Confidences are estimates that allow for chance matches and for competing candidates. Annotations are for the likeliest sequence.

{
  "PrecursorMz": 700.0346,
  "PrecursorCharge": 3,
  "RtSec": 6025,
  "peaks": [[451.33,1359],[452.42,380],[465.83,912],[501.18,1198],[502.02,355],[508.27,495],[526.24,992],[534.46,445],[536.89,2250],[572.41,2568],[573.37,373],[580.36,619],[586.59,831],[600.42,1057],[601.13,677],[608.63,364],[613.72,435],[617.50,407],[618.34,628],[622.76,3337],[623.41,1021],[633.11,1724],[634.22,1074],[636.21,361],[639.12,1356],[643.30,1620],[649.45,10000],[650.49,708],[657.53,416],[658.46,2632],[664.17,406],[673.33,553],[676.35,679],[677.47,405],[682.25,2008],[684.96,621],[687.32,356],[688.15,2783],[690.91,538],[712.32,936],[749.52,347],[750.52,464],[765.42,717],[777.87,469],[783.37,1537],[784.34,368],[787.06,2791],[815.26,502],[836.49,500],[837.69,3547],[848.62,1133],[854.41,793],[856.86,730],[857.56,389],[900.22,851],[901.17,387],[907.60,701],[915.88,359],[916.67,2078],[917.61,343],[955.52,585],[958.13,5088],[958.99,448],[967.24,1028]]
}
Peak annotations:
508.27: y5-H2O
526.24: y5
536.89: b10++
572.41: b11++
622.76: b12++
649.45: b13-H2O++
658.46: b13++
712.32: y6
783.37: y7
784.34: y7 isotope
787.06: b15++
837.69: b16++
854.41: y8
916.67: b18++
955.52: y9
958.13: b19-H2O++
967.24: b19++
Proposed peptide: (tmtpro)-QAAAAAAAAAATAAWTGTTF
Confidence: strong
Could also be: none in contention
PTMs: a TMTpro tag on the N-terminus
Chemical formula: C87[13C]7H145N23[15N]2O29
Monoisotopic mass: 2097.0816 Da
Error: +0.2 ppm
Matched intensity: 54%
From protein: Zinc finger RNA-binding protein (ZFR, Q96KR1)
Protein positions: 289-308
Organism: Homo sapiens
Peptide ends: one end was not made by the enzyme
Residues the ladder does not order: Q1-A10, G17-T18

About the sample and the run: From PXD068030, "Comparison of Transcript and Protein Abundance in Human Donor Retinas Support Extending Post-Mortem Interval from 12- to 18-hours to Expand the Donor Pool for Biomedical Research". Sample species: Homo sapiens. The proteins underwent trypsin digestion. The instrument was Orbitrap Eclipse, and the fragmentation method was CID. Fragment tolerance: 0.5 m/z.